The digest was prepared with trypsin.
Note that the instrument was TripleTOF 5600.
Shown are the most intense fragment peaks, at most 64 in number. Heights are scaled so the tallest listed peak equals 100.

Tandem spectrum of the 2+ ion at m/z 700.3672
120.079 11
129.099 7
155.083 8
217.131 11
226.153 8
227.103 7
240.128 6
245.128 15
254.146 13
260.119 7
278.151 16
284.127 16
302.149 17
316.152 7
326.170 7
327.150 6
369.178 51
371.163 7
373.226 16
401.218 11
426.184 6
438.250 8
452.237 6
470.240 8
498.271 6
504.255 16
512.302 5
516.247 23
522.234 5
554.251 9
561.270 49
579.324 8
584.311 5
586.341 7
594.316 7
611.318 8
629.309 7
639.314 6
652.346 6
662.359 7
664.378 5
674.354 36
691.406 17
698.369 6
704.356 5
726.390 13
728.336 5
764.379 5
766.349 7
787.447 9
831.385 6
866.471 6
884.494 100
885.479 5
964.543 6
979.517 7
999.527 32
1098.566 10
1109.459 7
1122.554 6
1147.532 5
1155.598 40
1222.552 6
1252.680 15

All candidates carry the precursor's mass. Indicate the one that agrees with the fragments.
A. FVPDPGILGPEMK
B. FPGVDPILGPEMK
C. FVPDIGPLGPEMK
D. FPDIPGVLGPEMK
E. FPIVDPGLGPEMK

Candidate B.

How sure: near certain, 99%
Peak assignments: y2+ = 278.151 | y4+ = 504.255 | y5+ = 561.270 | y6+ = 674.354 | y7+ = 787.447 | y8+ = 884.494 | y9+ = 999.527 | y10+ = 1098.566 | y11+ = 1155.598 | y12+ = 1252.680 | b2+ = 245.128 | b3+ = 302.149 | b4+ = 401.218 | b5+ = 516.247 | b7+ = 726.390 | y8-H2O+ = 866.471 | a2+ = 217.131 | a4+ = 373.226 | internal PG = 155.083 | internal PE = 227.103 | internal DPI = 326.170 | internal PGVD = 369.178 | immonium F = 120.079